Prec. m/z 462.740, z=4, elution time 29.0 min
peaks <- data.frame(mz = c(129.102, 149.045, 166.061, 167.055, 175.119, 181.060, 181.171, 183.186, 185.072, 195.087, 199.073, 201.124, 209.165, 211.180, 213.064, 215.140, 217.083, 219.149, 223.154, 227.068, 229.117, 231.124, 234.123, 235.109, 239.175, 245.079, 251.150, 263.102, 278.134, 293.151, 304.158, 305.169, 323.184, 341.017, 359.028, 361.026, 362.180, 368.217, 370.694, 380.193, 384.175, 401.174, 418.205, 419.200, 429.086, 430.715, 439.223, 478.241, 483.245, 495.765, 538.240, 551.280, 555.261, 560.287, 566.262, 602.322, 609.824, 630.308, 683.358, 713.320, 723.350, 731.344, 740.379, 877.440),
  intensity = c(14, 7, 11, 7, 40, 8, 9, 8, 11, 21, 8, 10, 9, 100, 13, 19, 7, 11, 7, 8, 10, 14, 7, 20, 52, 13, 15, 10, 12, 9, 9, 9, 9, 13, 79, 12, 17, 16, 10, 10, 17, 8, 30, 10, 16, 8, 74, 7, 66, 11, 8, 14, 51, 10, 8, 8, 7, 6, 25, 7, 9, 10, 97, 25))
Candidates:
1. [+26.0157]-VLEDFVEIHGKHNER - fairly high
Calculated monoisotopic mass: 1846.9326 Da | Matched intensity: 71% | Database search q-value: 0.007 | From protein: Alpha-crystallin A chain (Cryaa, P24622) | Protein positions: 112-126 | Organism: Mus musculus | Neutral mass: 1846.931 Da
Peak labels: 175.119: y1 | 195.087: internal HG | 201.124: internal VE-CO | 211.180: a2 | 217.083: internal ED-CO | 223.154: internal IH-CO | 227.068: internal ED-H2O | 229.117: internal VE | 235.109: internal DF-CO | 239.175: b2 | 245.079: internal ED | 251.150: internal IH | 263.102: internal DF | 278.134: y4++ | 293.151: y7+++ | 304.158: y2 | 323.184: internal HGK | 362.180: y6-NH3++ | 368.217: b3 | 370.694: y6++ | 380.193: internal EIH | 401.174: y3-NH3 | 418.205: y3 | 439.223: y7++ | 483.245: b4 | 495.765: y8++ | 538.240: y4-NH3 | 551.280: y9-H2O++ | 555.261: y4 | 560.287: y9++ | 602.322: a5 | 609.824: y10++ | 630.308: b5 | 683.358: y5 | 723.350: y6-NH3 | 740.379: y6 | 877.440: y7

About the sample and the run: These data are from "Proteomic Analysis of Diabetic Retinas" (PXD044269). The analysed material came from Mus musculus. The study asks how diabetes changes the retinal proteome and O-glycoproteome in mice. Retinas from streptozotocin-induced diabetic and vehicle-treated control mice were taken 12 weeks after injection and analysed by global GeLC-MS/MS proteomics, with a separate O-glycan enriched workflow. Enzyme: trypsin. The peptide ions were fragmented by HCD; the mass spectrometer was LTQ Orbitrap Velos.